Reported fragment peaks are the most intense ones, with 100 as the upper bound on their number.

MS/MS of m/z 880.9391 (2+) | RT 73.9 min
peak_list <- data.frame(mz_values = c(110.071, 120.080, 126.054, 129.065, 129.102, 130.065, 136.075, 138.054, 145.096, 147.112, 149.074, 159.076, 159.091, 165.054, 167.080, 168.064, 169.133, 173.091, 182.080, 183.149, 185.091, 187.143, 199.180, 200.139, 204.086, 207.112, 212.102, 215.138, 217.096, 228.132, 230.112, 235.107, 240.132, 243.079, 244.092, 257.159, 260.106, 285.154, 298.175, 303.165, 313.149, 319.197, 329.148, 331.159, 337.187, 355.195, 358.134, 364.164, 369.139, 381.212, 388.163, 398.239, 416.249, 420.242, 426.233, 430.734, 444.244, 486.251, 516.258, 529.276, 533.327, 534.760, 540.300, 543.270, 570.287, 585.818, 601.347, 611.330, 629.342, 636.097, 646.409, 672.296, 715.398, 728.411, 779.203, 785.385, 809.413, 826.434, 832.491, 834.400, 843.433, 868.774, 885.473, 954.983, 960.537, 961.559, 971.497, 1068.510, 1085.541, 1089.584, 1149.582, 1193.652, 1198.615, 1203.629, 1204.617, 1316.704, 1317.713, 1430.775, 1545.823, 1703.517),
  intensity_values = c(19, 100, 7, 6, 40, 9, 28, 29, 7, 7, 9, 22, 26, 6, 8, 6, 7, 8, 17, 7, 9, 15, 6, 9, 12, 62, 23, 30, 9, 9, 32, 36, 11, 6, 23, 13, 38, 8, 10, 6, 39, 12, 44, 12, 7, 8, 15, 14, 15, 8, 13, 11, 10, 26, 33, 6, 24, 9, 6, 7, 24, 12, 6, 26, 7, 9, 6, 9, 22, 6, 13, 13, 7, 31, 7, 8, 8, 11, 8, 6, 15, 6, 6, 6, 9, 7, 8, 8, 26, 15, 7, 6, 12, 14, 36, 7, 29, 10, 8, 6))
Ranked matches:
  MQQKLVDQNIFSFY, 99%
Mods: none
Monoisotopic mass: 1759.8603 Da
Precursor mass error: +1.9 ppm
Share of listed intensity explained: 30%
Cleavages seen: 11 of 13
From protein: Cathepsin D (CTSD, P07339)
Species: Homo sapiens
Observed mass: 1759.864 Da
Order taken from the database: M1-Q2, F11-S12
Peaks accounted for: y1 (182.080), y2 (329.148), b2 (260.106), b3 (388.163), b4 (516.258), b5 (629.342), b6 (728.411), b7 (843.433), b8 (971.497), b8++ (486.251), b9 (1085.541), b9++ (543.270), b10 (1198.615), b2-NH3 (243.079), b5-H2O (611.330), b9-NH3 (1068.510), b9-NH3++ (534.760), a5 (601.347), int(DQN) (358.134), immonium F (120.080), immonium Y (136.075)

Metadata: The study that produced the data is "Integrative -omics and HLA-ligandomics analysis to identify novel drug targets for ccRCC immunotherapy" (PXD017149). The sample material stems from Homo sapiens. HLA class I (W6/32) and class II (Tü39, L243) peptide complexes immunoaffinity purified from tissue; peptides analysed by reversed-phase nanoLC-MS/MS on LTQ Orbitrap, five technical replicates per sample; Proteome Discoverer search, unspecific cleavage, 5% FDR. Recorded for this sample: material: tumor tissue; clinical group: clear cell renal cell carcinoma; extract: HLA class II peptides (Tü39 and L243 immunoprecipitation). Enzyme field: none; sample not digested. The spectra come from LTQ Orbitrap, and fragmentation was by HCD.